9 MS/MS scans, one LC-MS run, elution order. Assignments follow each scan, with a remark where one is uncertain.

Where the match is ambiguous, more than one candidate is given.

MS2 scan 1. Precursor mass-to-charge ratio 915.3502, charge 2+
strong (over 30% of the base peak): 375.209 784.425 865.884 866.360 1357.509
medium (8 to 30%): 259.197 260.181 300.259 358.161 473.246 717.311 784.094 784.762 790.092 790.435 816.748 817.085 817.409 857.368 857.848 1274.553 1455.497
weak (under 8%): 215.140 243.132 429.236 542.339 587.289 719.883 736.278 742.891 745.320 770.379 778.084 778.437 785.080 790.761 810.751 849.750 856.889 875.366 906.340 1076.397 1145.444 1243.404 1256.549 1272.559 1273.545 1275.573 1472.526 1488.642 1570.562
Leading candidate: R[Label:13C(6)]PDPDS[Phospho]DEDEDYER[Label:13C(6)] (possible)
Ions assigned:
473.25	y3
717.31	y5
1076.40	y8
1243.40	y9
1455.50	y11
260.18	b2
375.21	b3
587.29	b5
1145.44	y9-H3PO4
1357.51	y11-H3PO4
1472.53	y12-H3PO4
736.28	b6-H2O
866.36	precursor-H3PO4++
906.34	precursor-H2O++

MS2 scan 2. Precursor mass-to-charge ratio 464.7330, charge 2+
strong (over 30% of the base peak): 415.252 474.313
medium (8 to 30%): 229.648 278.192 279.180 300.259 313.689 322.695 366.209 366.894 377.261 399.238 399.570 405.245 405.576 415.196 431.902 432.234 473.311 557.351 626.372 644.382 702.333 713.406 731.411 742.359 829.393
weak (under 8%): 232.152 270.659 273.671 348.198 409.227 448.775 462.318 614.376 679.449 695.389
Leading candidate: VSST[Phospho]PPVR[Label:13C(6)] (confident)
Ions assigned:
377.26	y3
474.31	y4
742.36	y6
829.39	y7
415.20	y7++
557.35	y5-H3PO4
279.18	y5-H3PO4++
644.38	y6-H3PO4
322.70	y6-H3PO4++
731.41	y7-H3PO4
366.21	y7-H3PO4++

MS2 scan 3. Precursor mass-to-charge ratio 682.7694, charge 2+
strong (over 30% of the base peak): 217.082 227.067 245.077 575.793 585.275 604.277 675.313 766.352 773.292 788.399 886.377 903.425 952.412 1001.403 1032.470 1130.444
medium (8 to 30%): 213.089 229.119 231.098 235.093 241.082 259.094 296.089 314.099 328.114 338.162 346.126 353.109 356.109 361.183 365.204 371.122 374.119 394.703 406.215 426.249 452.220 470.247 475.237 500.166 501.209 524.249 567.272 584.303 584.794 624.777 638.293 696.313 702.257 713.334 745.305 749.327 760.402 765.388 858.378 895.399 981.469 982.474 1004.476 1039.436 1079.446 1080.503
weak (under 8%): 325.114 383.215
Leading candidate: AR[Label:13C(6)]GDS[Phospho]EALDEES (confident)
Ions assigned:
235.09	y2
406.22	b4
702.26	b6
773.29	b7
886.38	b8
1001.40	b9
501.21	b9++
1130.44	b10
217.08	y2-H2O
346.13	y3-H2O
475.24	b5-H3PO4
604.28	b6-H3PO4
675.31	b7-H3PO4
338.16	b7-H3PO4++
788.40	b8-H3PO4
394.70	b8-H3PO4++
903.43	b9-H3PO4
452.22	b9-H3PO4++
1032.47	b10-H3PO4
858.38	a8
227.07	DE-H2O internal
229.12	LD internal
231.10	EE-CO internal
241.08	EE-H2O internal
245.08	DE internal
259.09	EE internal
356.11	DEE-H2O internal
374.12	DEE internal

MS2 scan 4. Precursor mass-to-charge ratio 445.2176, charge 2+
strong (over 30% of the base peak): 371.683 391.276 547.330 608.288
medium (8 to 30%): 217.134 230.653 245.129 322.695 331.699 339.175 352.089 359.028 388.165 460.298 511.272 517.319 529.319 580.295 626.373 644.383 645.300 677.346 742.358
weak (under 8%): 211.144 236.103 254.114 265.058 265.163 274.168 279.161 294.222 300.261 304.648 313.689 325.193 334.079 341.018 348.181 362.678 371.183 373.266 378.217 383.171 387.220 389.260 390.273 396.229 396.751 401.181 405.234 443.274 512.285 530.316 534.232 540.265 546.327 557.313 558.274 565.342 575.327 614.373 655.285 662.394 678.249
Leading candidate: FPSS[Phospho]PLR[Label:13C(6)] (confident)
Ions assigned:
294.22	y2
391.28	y3
558.27	y4
645.30	y5
742.36	y6
371.68	y6++
245.13	b2
373.27	y3-H2O
460.30	y4-H3PO4
540.27	y4-H2O
230.65	y4-H3PO4++
547.33	y5-H3PO4
274.17	y5-H3PO4++
644.38	y6-H3PO4
322.70	y6-H3PO4++
362.68	y6-H2O++
401.18	b4-H3PO4
217.13	a2
396.23	precursor-H3PO4++
211.14	PL internal
265.06	S[Phospho]P internal
334.08	PSS[Phospho]-H2O internal
352.09	PSS[Phospho] internal

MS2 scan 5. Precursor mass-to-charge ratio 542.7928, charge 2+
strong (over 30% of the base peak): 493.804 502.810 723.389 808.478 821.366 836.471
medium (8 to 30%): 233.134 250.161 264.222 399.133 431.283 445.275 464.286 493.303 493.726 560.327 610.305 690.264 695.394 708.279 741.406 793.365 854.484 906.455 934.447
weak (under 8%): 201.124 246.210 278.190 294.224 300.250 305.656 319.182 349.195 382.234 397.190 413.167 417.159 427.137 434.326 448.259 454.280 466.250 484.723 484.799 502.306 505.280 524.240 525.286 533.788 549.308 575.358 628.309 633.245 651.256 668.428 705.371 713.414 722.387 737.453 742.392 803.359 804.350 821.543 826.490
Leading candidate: SR[Label:13C(6)]S[Phospho]FSGLIK[Label:2H(4)] (confident)
Ions assigned:
264.22	y2
434.33	y4
668.43	y6
250.16	b2
417.16	b3
651.26	b5
708.28	b6
821.37	b7
934.45	b8
246.21	y2-H2O
737.45	y7-H3PO4
233.13	b2-NH3
319.18	b3-H3PO4
466.25	b4-H3PO4
633.25	b5-H2O
610.31	b6-H3PO4
690.26	b6-H2O
305.66	b6-H3PO4++
723.39	b7-H3PO4
803.36	b7-H2O
836.47	b8-H3PO4
793.37	a7
906.46	a8
493.80	precursor-H3PO4++
533.79	precursor-H2O++

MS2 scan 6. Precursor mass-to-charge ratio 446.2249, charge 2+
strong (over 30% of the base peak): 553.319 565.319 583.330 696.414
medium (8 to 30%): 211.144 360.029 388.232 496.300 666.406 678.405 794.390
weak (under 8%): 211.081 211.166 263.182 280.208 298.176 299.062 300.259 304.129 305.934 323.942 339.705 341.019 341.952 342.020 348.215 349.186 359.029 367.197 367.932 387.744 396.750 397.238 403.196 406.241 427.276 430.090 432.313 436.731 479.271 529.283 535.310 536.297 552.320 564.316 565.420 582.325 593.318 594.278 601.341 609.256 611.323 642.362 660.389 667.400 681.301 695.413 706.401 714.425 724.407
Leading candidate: unidentified

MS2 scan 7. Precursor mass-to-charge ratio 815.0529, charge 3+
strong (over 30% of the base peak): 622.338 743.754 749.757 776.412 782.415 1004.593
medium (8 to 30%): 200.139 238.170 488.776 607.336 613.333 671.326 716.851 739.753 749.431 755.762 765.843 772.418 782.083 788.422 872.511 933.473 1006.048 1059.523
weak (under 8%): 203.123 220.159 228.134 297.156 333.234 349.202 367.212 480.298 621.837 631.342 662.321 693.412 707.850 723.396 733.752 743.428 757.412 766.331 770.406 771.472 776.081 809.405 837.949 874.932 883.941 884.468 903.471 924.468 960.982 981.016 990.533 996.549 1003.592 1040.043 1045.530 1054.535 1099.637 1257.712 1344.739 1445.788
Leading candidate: NIS[Phospho]QDMTQTSGTNLTSEELR[Label:13C(6)]K[Label:2H(4)] (probable)
Ions assigned:
872.51	y7
1099.64	y9
1257.71	y11
1344.74	y12
1445.79	y13
723.40	y13++
837.95	y15++
903.47	y16++
960.98	y17++
228.13	b2
1059.52	y19-H3PO4++
297.16	b3-H3PO4
200.14	a2

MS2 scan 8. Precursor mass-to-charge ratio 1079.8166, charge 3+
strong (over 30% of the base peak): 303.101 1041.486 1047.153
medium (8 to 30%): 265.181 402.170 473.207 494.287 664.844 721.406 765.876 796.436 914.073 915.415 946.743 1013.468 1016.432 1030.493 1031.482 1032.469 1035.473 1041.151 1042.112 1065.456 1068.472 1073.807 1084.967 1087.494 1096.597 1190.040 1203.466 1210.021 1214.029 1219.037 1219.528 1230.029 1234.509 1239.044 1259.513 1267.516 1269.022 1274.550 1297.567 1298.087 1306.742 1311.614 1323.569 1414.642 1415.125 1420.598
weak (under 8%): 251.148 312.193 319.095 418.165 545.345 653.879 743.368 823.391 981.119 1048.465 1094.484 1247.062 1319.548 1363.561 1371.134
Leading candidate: TPLSFTNPLHSDDS[Phospho]DSDER[Label:13C(6)]NSDGAVTQNK[Label:2H(4)] (likely) / TPLSFTNPLHS[Phospho]DDSDSDER[Label:13C(6)]NSDGAVTQNK[Label:2H(4)] (unlikely)
The peaks do not settle the modification site.
Ions assigned, taking the likeliest candidate:
265.18	y2
494.29	y4
721.41	y7
664.84	y12++
765.88	y14++
823.39	y15++
1239.04	y22++
312.19	b3
915.42	y17-H3PO4++
1016.43	y19-H3PO4++
1084.97	y20-H3PO4++
1190.04	y22-H3PO4++
1230.03	y22-H2O++
1247.06	y23-H3PO4++
1297.57	y24-H3PO4++
1371.13	y25-H3PO4++
1414.64	y26-H3PO4++
743.37	b7-H2O
1210.02	b22-H3PO4++
1323.57	b25-H3PO4++
1363.56	b25-H2O++
1047.15	precursor-H3PO4+++
1073.81	precursor-H2O+++
251.15	LH internal

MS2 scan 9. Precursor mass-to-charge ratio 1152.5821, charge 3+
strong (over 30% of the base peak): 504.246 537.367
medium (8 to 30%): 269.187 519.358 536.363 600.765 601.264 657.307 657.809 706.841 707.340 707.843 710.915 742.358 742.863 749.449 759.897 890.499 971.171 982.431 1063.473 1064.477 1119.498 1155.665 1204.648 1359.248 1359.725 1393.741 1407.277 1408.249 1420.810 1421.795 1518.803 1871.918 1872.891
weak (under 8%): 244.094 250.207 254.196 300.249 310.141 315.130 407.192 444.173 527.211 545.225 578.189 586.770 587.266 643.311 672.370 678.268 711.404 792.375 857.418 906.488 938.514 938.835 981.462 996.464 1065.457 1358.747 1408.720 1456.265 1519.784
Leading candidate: QDAETPPPPDPPAPETLLAPPPLPST[Phospho]PDPPR[Label:13C(6)]R[Label:13C(6)] (likely) / QDAETPPPPDPPAPETLLAPPPLPS[Phospho]TPDPPR[Label:13C(6)]R[Label:13C(6)] (unlikely)
The peaks do not settle the modification site.
Ions assigned, taking the likeliest candidate:
537.37	y4
269.19	y4++
749.45	y6
1518.80	y13
759.90	y13++
1204.65	y22++
1456.27	y27++
244.09	b2
315.13	b3
444.17	b4
545.23	b5
519.36	y4-H2O
1420.81	y13-H3PO4
710.92	y13-H3PO4++
1155.67	y22-H3PO4++
1358.75	y26-H3PO4++
1407.28	y27-H3PO4++
527.21	b5-H2O
310.14	PPD internal
407.19	PPPD internal
504.25	PPPPD internal
578.19	PST[Phospho]PD internal
1359.25	y26-H3PO4++ 13C

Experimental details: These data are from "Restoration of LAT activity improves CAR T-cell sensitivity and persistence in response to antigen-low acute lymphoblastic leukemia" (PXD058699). The sample analysed here came from Homo sapiens. Digestion: trypsin. Setup: Q Exactive HF-X, HCD.